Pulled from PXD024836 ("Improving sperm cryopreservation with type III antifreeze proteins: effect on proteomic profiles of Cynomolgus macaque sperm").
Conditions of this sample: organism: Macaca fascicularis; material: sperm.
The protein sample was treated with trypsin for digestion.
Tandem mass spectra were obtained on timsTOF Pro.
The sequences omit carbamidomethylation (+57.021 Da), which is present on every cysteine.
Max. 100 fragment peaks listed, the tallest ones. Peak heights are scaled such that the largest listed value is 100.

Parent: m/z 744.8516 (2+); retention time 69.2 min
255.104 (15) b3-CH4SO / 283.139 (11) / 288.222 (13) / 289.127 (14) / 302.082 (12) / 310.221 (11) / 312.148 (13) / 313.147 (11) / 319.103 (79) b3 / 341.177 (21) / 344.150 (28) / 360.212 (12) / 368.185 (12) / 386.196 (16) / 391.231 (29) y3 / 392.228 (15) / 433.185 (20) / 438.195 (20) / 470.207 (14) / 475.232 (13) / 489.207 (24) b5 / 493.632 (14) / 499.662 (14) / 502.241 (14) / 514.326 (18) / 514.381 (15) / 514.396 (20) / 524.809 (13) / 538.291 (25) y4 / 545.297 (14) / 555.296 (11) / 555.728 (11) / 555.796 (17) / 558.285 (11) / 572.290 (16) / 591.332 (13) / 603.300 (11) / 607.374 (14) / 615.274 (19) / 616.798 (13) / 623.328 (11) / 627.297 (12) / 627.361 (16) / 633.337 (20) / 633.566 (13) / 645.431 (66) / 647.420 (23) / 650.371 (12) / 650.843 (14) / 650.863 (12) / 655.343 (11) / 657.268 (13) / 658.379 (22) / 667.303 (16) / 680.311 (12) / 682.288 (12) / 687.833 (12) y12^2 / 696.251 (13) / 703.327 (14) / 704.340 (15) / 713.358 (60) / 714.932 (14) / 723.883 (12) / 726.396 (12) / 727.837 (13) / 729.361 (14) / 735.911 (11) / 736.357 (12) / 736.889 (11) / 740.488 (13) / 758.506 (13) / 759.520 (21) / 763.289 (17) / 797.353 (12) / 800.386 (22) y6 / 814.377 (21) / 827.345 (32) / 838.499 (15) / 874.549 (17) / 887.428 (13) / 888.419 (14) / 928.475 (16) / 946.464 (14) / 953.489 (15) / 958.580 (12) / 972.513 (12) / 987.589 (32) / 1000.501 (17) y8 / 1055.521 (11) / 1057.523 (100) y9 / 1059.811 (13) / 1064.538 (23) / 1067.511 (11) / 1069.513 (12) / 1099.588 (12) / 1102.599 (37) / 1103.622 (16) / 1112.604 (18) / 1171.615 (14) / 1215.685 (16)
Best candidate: NGM(ox)IGLSDFFFPK - very high
Mods: oxidation on M3; Chemical formula: C70H101N15O19S; Calculated mass: 1487.7119 Da; Matched intensity: 18%; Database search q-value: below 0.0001; Observed mass: 1487.689 Da; Order taken from the database: G2-M3, L6-S7, D8-F9, F11-K13